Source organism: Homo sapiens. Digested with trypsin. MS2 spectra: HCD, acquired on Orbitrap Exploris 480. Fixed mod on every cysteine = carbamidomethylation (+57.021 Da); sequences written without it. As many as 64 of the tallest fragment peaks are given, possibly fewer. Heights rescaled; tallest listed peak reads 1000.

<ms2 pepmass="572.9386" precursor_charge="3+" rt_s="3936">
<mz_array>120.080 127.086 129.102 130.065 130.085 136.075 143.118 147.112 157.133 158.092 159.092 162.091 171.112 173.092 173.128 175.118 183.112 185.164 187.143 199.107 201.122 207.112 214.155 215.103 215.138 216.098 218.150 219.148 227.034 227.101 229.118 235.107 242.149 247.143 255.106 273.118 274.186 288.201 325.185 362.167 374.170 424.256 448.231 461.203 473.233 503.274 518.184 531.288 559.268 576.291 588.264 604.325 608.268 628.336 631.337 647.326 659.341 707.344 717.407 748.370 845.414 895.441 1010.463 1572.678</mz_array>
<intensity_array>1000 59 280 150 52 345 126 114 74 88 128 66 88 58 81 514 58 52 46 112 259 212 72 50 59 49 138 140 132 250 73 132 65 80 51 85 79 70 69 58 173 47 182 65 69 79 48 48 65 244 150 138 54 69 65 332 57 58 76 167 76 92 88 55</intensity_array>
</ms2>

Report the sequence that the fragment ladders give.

The precursor ion (m/z 572.9386, charge 3+) has a neutral mass of 1715.794 Da.

Here is the y series, read from the C-terminus and starting from water plus a proton (19.018):
y1 175.118: +156.100 = R
y2 288.201: +113.083 = L/I
y3 448.231: +160.030 = C(+57.02)
y4 576.291: +128.060 = Q
y5 647.326: +71.035 = A
y6 748.370: +101.044 = T
y7 895.441: +147.071 = F
y8 1010.463: +115.022 = D
Intact peptide (MH+) less the final y ion: 706.34 = a gap, left open

Reading the b ions from the N-terminus, with a proton (1.007) as the start:
b2 235.107: +234.100 = perhaps A + Y, or F + S, or H + P (order unknown)
b4 461.203: +226.096 = perhaps E + P (order unknown)
b5 608.268: +147.065 = F
b6 707.344: +99.076 = V

From these steps alone: [234.100 Da][226.096 Da]FVDFTAQCLR. L = Leu or Ile.

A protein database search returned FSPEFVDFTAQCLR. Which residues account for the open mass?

- FS: calculated 234.100, observed 234.100
- PE: calculated 226.095, observed 226.096
Total: 1715.798 Da calculated, 1715.794 Da from the precursor.

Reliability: 99%
Explained peaks: imm(F) = 120.080, y1-NH3 = 158.092, int TA = 173.092, y1 = 175.118, int PE-CO = 199.107, a2 = 207.112, int VD = 215.103, int FV-CO = 219.148, int PE = 227.101, b2 = 235.107, int FV = 247.143, y2 = 288.201, int FVD = 362.167, int PEF = 374.170, y3 = 448.231, b4 = 461.203, y4-NH3 = 559.268, y4 = 576.291, int PEFVD = 588.264, b5 = 608.268, y5 = 647.326, b6 = 707.344, y6 = 748.370, y7 = 895.441, y8 = 1010.463